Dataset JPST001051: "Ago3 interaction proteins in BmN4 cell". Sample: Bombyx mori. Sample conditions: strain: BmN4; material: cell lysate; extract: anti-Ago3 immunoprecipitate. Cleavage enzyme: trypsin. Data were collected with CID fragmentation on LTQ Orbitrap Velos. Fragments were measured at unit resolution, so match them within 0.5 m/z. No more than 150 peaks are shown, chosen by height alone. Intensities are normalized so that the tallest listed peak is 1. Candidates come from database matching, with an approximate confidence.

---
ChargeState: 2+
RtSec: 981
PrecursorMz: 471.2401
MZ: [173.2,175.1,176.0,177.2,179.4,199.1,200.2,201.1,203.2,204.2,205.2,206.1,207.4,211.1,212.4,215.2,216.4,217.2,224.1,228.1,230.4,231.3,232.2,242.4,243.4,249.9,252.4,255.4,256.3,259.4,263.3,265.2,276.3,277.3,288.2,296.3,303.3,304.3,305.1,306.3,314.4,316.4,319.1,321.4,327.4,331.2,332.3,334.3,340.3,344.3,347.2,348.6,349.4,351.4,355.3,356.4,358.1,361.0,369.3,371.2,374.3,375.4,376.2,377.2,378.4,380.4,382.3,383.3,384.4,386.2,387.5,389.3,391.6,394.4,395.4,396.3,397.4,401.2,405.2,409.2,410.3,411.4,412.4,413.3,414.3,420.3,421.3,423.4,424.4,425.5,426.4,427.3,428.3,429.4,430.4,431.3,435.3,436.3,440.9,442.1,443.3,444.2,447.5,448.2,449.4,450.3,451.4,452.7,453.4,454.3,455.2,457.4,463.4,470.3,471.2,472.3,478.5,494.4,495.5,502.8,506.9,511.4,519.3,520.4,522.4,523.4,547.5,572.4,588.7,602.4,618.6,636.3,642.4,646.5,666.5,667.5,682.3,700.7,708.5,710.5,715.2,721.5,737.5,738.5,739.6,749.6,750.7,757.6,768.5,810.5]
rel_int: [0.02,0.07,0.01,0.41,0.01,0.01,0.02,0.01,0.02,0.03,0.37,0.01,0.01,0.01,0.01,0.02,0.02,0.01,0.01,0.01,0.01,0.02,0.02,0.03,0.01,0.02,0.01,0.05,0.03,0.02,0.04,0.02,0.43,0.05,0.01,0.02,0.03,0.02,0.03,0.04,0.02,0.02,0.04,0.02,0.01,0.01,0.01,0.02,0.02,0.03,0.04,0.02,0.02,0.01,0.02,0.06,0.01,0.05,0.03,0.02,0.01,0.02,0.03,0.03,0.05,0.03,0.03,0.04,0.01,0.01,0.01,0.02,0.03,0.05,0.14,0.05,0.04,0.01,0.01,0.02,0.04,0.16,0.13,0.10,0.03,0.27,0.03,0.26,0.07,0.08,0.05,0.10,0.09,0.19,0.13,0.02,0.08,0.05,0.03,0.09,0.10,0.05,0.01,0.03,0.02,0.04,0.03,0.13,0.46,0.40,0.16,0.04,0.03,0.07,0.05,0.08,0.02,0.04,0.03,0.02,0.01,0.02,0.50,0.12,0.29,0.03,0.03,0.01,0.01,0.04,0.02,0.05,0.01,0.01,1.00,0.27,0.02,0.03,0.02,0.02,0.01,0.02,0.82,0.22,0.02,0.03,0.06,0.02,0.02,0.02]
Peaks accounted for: 666.5 -> y5 | 737.5 -> y6 | 519.3 -> y4 | 276.3 -> b3 | 177.2 -> a2 | 205.2 -> b2 | 522.4 -> b5 | 667.5 -> y5 isotope | 420.3 -> y3 | 423.4 -> b4 | 738.5 -> y6 isotope | 520.4 -> y4 isotope | 175.1 -> y1 | 424.4 -> b4 isotope | 306.3 -> y2 | 523.4 -> b5 isotope | 421.3 -> y3 isotope
Best candidate: GFAFVNMR [confident]
Calculated monoisotopic mass: 940.4589 Da; Mass error: +7.2 ppm; Explained intensity: 49%; Protein: RRM domain-containing protein (A0A8R2R432); Position in protein: 334-341; Residues whose order the peaks leave open: G1-F2